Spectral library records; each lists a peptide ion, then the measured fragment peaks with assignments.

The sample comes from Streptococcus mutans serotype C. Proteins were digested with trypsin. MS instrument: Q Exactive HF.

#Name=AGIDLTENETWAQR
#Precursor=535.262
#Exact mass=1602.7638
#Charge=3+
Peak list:
Peak: 120.081 / 59;
Peak: 129.066 / 17 b2;
Peak: 129.102 / 58;
Peak: 130.065 / 16;
Peak: 130.086 / 21;
Peak: 132.081 / 15;
Peak: 136.076 / 83;
Peak: 143.118 / 29;
Peak: 147.113 / 32;
Peak: 159.091 / 63 W immonium;
Peak: 171.112 / 14;
Peak: 175.119 / 47 y1;
Peak: 189.069 / 27;
Peak: 197.128 / 9;
Peak: 201.123 / 37;
Peak: 203.102 / 9;
Peak: 217.182 / 33;
Peak: 229.118 / 23;
Peak: 231.096 / 16;
Peak: 244.092 / 17;
Peak: 259.092 / 47;
Peak: 286.144 / 18;
Peak: 303.177 / 17 y2;
Peak: 303.698 / 9;
Peak: 357.175 / 29 b4;
Peak: 367.198 / 20;
Peak: 374.214 / 100 y3;
Peak: 480.279 / 15;
Peak: 560.294 / 100 y4;
Peak: 661.344 / 62 y5;
Peak: 767.422 / 34;
Peak: 768.435 / 64;
Peak: 772.373 / 16 y6-H2O;
Peak: 790.377 / 17 y6;
Peak: 881.507 / 15;
Peak: 887.404 / 9 y7-NH3;
Peak: 904.418 / 20 y7;
Peak: 937.534 / 15;
Peak: 938.538 / 49;
Peak: 939.526 / 15
ID confidence: firm

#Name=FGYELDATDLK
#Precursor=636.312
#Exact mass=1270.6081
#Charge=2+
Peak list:
Peak: 91.054 / 4;
Peak: 110.098 / 3;
Peak: 120.081 / 84 F immonium;
Peak: 129.102 / 15 y1-H2O;
Peak: 130.087 / 4 y1-NH3;
Peak: 136.076 / 100 Y immonium;
Peak: 147.113 / 11 y1;
Peak: 175.118 / 8;
Peak: 177.102 / 11 a2;
Peak: 193.097 / 10 int(GY-CO);
Peak: 205.097 / 13 b2;
Peak: 217.147 / 16;
Peak: 221.092 / 9 int(GY);
Peak: 260.197 / 16 y2;
Peak: 265.117 / 5 int(YE-CO);
Peak: 288.119 / 4 int(DAT);
Peak: 293.113 / 13 int(YE);
Peak: 375.223 / 5 y3;
Peak: 476.268 / 6 y4;
Peak: 497.201 / 4 b4;
Peak: 498.214 / 3;
Peak: 516.229 / 3;
Peak: 547.309 / 15 y5;
Peak: 662.330 / 19 y6;
Peak: 775.419 / 31 y7;
Peak: 776.409 / 5;
Peak: 904.460 / 20 y8;
Peak: 905.478 / 4;
Peak: 988.554 / 4;
Peak: 1067.524 / 11 y9;
Peak: 1124.545 / 12 y10
ID confidence: firm

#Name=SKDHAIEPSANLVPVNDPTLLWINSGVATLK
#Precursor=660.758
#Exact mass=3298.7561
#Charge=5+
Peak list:
Peak: 228.134 / 14 int(NL);
Peak: 235.143 / 38;
Peak: 260.198 / 9 y2;
Peak: 303.647 / 15;
Peak: 311.170 / 12 int(PVN);
Peak: 370.169 / 18 int(PSAN);
Peak: 426.197 / 68 int(PVND);
Peak: 432.279 / 10 y4;
Peak: 464.247 / 13;
Peak: 518.761 / 10 b10++;
Peak: 531.289 / 10;
Peak: 575.778 / 100 b11++;
Peak: 588.370 / 11 y6;
Peak: 621.332 / 15;
Peak: 624.298 / 13 int(PVNDPT);
Peak: 632.319 / 50 b12++;
Peak: 644.374 / 11;
Peak: 652.338 / 20 b6;
Peak: 675.408 / 17 y7;
Peak: 681.855 / 16 b13++;
Peak: 737.376 / 19;
Peak: 756.845 / 34;
Peak: 781.384 / 34 b7;
Peak: 789.446 / 76 y8;
Peak: 790.430 / 40;
Peak: 850.454 / 12;
Peak: 879.424 / 16;
Peak: 902.522 / 46 y9;
Peak: 915.499 / 37;
Peak: 916.480 / 13;
Peak: 976.504 / 16;
Peak: 1036.503 / 13 b10;
Peak: 1078.561 / 40;
Peak: 1088.595 / 46 y10;
Peak: 1150.544 / 18 b11;
Peak: 1201.700 / 16 y11;
Peak: 1512.879 / 15 y14
ID confidence: firm